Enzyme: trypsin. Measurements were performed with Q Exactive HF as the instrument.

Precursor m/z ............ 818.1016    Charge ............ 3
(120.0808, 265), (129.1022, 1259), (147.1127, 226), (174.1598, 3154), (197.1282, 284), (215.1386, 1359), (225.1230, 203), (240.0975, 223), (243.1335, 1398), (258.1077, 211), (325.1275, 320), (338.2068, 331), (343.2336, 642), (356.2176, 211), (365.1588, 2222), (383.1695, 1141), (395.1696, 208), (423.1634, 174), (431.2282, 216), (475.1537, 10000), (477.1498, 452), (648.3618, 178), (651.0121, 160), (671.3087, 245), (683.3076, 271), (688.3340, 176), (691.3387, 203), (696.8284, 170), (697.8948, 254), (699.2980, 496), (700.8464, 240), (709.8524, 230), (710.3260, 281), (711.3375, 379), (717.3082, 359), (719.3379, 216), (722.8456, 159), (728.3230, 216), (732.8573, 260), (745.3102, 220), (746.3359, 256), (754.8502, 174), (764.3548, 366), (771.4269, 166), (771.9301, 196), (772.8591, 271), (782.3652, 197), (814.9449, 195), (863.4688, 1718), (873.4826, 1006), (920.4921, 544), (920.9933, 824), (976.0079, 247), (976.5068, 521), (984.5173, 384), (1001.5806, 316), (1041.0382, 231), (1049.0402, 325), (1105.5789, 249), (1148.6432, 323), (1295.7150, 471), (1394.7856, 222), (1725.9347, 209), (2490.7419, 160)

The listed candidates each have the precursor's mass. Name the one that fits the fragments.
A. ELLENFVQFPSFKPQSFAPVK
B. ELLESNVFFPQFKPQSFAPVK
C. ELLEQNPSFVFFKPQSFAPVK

C = ELLEQNPSFVFFKPQSFAPVK.

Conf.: 0.99
Assignments: 120.0808 immonium F, 129.1022 y1-H2O, 147.1127 y1, 215.1386 a2, 225.1230 b2-H2O, 243.1335 b2, 338.2068 b3-H2O, 343.2336 y3, 356.2176 b3, 431.2282 internal PSFV, 697.8948 y12²⁺, 771.4269 y13²⁺, 771.9301 y13²⁺ M+1, 814.9449 y14²⁺, 863.4688 y15²⁺, 873.4826 y8, 920.4921 y16²⁺, 920.9933 y16²⁺ M+1, 976.0079 y17-NH3²⁺, 976.5068 y17-NH3²⁺ M+1, 984.5173 y17²⁺, 1001.5806 y9, 1049.0402 y18²⁺, 1105.5789 y19²⁺, 1148.6432 y10, 1295.7150 y11, 1394.7856 y12, 1725.9347 y15